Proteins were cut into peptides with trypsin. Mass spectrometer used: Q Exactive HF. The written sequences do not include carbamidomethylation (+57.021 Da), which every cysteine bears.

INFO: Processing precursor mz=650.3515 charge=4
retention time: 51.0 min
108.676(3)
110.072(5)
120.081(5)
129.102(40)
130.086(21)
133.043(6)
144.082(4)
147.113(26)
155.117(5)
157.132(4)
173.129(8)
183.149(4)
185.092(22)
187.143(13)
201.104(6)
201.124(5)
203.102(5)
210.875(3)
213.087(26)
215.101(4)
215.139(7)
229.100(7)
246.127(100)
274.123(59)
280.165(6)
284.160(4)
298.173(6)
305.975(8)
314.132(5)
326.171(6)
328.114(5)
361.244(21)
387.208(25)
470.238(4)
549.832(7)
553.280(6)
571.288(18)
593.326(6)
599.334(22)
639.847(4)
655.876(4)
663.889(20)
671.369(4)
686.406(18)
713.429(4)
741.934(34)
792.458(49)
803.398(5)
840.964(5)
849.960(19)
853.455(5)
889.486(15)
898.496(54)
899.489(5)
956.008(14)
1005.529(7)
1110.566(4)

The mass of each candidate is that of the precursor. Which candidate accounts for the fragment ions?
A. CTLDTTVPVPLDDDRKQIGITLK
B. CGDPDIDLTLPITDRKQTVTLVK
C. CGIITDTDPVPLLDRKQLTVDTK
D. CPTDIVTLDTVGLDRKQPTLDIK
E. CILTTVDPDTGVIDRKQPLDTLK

Answer: E
Matched b and y fragment ions: 2 for A, 1 for B, 1 for C, 8 for D and 16 for E.

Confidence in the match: 99%
Peak labels: 246.13 -> a2, 274.12 -> b2, 898.50 -> y16 2+, 792.46 -> y14 2+, 129.10 -> y1-H2O, 741.93 -> y13 2+, 147.11 -> y1, 213.09 -> internal DP, 387.21 -> b3, 185.09 -> internal DP-CO, 599.33 -> y16 3+, 361.24 -> y3, 130.09 -> y1-NH3, 663.89 -> y11 2+, 849.96 -> y15 2+, 686.41 -> y6, 571.29 -> b5-H2O, 889.49 -> y16-H2O 2+, 956.01 -> y17 2+, 187.14 -> internal LT-CO, 173.13 -> internal TV-CO, 1005.53 -> b18 2+, 549.83 -> y9 2+, 215.14 -> internal LT, 133.04 -> a1, 326.17 -> internal PLD, 840.96 -> y15-H2O 2+, 203.10 -> internal TT, 803.40 -> b7, 201.12 -> internal TV, 328.11 -> internal DPD, 314.13 -> internal PDT, 1110.57 -> b20-H2O 2+, 215.10 -> internal VD, 470.24 -> b4-H2O, 713.43 -> y12 2+